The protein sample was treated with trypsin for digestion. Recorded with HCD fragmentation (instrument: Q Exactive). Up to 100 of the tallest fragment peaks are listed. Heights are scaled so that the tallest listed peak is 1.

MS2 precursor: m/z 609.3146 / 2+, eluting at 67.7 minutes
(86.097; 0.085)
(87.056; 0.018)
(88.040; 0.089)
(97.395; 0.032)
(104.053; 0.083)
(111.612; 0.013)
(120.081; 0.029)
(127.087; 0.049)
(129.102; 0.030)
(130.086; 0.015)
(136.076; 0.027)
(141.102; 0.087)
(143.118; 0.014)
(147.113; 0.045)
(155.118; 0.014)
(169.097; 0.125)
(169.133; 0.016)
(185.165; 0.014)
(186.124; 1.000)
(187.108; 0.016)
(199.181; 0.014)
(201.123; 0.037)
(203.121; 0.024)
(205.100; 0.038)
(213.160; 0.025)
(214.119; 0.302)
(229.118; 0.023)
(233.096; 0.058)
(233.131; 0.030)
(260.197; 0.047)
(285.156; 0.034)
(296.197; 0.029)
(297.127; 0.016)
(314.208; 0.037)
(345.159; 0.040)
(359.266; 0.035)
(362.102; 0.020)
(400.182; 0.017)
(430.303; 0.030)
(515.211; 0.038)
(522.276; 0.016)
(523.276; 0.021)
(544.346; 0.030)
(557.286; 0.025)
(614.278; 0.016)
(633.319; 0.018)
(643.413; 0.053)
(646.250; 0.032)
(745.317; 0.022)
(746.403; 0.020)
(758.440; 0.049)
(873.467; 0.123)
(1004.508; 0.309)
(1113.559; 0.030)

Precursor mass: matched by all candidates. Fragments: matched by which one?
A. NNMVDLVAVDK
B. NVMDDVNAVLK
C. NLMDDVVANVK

B, which is NVMDDVNAVLK.

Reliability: 0.99
Peak annotations:
147.113  y1
260.197  y2
359.266  y3
430.303  y4
544.346  y5
643.413  y6
758.440  y7
873.467  y8
1004.508  y9
214.119  b2
345.159  b3
129.102  y1-H2O
130.086  y1-NH3
87.056  a1
186.124  a2
185.165  VL-CO internal
213.160  VL internal
285.156  VNA internal
362.102  MDD internal
400.182  DVNA internal
86.097  imm L/I
88.040  imm D
104.053  imm M